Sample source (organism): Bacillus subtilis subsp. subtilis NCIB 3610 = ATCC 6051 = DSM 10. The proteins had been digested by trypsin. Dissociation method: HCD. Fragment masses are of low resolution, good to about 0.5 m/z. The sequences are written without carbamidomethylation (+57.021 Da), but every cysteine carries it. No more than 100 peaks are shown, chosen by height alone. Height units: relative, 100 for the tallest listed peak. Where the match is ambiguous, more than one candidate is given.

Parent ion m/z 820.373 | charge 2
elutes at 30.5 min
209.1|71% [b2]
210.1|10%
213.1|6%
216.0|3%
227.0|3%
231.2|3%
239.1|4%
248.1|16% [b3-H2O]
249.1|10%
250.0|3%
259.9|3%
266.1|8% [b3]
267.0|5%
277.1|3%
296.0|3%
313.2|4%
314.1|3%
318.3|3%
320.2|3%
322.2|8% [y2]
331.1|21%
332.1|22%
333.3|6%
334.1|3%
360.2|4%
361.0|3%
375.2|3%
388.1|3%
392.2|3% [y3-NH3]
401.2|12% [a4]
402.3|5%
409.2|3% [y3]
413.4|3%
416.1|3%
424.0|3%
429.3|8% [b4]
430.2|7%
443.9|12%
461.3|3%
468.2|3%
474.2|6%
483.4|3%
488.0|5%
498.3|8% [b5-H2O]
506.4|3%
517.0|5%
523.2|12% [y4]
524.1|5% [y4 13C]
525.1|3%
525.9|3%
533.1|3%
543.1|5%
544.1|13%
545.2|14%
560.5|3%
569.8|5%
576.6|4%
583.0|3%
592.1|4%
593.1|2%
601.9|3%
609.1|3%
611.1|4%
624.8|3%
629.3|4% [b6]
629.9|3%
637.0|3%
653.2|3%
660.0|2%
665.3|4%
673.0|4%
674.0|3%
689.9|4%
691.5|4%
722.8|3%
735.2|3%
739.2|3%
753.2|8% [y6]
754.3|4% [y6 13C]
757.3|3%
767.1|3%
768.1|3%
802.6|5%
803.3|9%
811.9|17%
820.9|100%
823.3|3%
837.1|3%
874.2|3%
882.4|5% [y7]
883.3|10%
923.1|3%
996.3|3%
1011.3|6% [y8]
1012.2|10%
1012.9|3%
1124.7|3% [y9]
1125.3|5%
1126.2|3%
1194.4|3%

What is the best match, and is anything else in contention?
HAGYSIEETENSFR (very high)

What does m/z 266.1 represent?
mz=266.1; ion=b3; description=the first 3 residues (HAG), charge 1+

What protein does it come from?
Catechol-2,3-dioxygenase (catE, P54721), residues 258 to 271.

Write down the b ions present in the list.
b2, b3, b4 and b6.